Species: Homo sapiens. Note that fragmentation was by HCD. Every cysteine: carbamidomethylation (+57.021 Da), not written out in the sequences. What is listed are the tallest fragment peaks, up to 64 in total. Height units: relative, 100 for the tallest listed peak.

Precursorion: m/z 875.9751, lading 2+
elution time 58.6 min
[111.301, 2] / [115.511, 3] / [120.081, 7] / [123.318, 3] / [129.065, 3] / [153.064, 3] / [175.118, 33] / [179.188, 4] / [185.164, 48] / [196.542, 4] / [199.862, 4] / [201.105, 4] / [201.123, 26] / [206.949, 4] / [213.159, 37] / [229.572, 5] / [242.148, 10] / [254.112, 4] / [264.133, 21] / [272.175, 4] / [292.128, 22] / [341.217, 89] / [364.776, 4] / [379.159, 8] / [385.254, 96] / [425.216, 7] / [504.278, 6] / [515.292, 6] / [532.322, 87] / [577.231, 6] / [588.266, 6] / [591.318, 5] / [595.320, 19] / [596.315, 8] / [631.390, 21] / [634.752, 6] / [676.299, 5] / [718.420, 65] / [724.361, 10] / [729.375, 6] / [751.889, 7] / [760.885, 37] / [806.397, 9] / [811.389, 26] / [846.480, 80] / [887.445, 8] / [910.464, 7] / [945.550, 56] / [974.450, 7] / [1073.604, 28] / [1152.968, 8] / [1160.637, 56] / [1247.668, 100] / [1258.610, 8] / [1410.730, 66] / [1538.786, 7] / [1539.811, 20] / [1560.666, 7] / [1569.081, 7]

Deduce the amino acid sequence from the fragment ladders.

From precursor m/z 875.9751 and charge 2+, the neutral mass comes to 1749.936 Da.

With water plus a proton (19.018) as the starting point, the y ladder from the C-terminus reads:
y1 175.118: +156.100 = R
y3 385.254: +210.136 = a gap that could be L/I + P
y4 532.322: +147.068 = F
y5 631.390: +99.068 = V
y6 718.420: +87.030 = S
y7 846.480: +128.060 = Q
y8 945.550: +99.070 = V
y9 1073.604: +128.054 = Q
y10 1160.637: +87.033 = S
y11 1247.668: +87.031 = S
y12 1410.730: +163.062 = Y
y13 1538.786: +128.056 = Q
MH+ minus the last y ion: 212.16 = a gap that could be L/I + V

b ladder from the N-terminus, baseline proton = 1.007:
b2 213.159: +212.152 = a gap that could be L/I + V
b3 341.217: +128.058 = Q
b4 504.278: +163.061 = Y
b ion 806.397: +302.119 = an unassigned stretch

Reading, N- to C-terminus: {212.152}QYSSQVQSVF{210.136}R (unresolved stretches are given as masses).

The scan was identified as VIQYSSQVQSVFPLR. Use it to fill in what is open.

Gap 212.152 -> VI (212.152)
Gap 210.136 -> PL (210.137)
Its calculated mass is 1749.941 Da, and the precursor gives 1749.936.

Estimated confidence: 0.99
Peaks accounted for: 120.081 -> immonium F | 175.118 -> y1 | 185.164 -> a2 | 213.159 -> b2 | 242.148 -> int IQ | 264.133 -> int QY-CO | 292.128 -> int QY | 341.217 -> b3 | 379.159 -> int QYS | 385.254 -> y3 | 504.278 -> b4 | 515.292 -> y4-NH3 | 532.322 -> y4 | 631.390 -> y5 | 718.420 -> y6 | 806.397 -> b7 | 846.480 -> y7 | 945.550 -> y8 | 1073.604 -> y9 | 1160.637 -> y10 | 1247.668 -> y11 | 1410.730 -> y12 | 1538.786 -> y13